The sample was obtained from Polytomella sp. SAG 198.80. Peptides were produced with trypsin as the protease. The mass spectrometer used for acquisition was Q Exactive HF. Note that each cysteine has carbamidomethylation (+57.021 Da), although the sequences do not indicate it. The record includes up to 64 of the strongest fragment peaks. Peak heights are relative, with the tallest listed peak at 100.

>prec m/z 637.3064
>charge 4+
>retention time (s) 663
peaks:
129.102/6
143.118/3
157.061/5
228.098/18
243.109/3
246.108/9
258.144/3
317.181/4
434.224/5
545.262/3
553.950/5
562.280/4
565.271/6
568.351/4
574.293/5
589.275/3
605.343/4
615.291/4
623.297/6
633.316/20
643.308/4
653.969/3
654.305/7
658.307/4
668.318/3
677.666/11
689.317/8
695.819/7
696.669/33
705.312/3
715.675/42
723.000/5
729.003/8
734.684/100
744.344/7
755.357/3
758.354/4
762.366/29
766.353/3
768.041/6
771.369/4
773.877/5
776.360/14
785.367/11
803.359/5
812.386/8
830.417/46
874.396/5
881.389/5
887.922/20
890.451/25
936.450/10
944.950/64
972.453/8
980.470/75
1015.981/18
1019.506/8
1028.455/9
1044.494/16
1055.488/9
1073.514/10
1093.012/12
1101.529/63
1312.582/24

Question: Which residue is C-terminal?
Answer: Lysine (K).

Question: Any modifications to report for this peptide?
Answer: No modification to report.

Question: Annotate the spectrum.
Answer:
y4 434.224
y5 +Q 562.280
y6 +A 633.316
y7 +E 762.366
y8 +K 890.451
y9 +E 1019.506
y10++ +Q 574.293
y13++ +GGE 695.819
y14++ +R 773.877
y15++ +L 830.417
y15+++ 553.950
y16++ +D 887.922
y17++ +N 944.950
y18++ +A 980.470
y19++ +A 1015.981
y19+++ 677.666
y20++ +G 1044.494
y20+++ 696.669
y21+++ +G 715.675
y22++ +G 1101.529
y22+++ 734.684
b3 +SSA 246.108
b9 658.307
y1-H2O 129.102
y2-H2O 258.144
y5-NH3 545.262
y7-H2O 744.344
y10-H2O++ 565.271
y17-NH3++ 936.450
y22-NH3++ 1093.012
b2-H2O 157.061
b3-H2O 228.098
b17-H2O++ 755.357
internal-GGGA 243.109

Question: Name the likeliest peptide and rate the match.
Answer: SSAVGGGAANDLRGGEQEKEAQSAEK [99%]